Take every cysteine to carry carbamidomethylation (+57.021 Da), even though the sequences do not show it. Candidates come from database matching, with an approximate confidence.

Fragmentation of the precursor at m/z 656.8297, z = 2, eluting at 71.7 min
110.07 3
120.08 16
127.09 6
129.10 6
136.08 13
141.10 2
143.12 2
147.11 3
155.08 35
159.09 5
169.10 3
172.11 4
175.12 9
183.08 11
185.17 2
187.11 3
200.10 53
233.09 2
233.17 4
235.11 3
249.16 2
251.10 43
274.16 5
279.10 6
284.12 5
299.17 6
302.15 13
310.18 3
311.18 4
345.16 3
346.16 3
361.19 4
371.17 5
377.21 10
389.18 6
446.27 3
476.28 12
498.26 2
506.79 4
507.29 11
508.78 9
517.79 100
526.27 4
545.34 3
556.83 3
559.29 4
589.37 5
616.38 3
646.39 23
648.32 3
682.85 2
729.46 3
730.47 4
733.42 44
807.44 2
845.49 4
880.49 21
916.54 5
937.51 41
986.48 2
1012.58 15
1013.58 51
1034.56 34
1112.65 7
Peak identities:
175.12	y1 +R
377.21	y3 +TT
476.28	y4 +V
589.37	y5 +L
646.39	y6 +G
733.42	y7 +S
880.49	y8 +F
937.51	y9 +G
1034.56	y10 +P
517.79	y10^2
279.10	b2 +DY
508.78	y10-H2O^2
251.10	a2
648.32	p-NH3^2
127.09	int. PG-CO
155.08	int. PG
235.11	int. FS
302.15	int. PGF
389.18	int. PGFS
559.29	int. PGFSGL
120.08	F immonium
136.08	Y immonium
Hits:
1. DYPGFSGLVTTR, probability 0.99
PTMs: none; Formula: C59H89N15O19; Matched intensity: 63%; Bonds covered: 9 of 11; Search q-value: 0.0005; Precursor neutral mass: 1311.645 Da; Stretches of unproven order: D1-Y2

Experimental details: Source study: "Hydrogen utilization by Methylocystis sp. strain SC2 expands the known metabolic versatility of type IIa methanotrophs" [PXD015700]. This one is from Methylocystis hydrogenophila. The digest was prepared with trypsin. Tandem mass spectra were obtained on Q Exactive.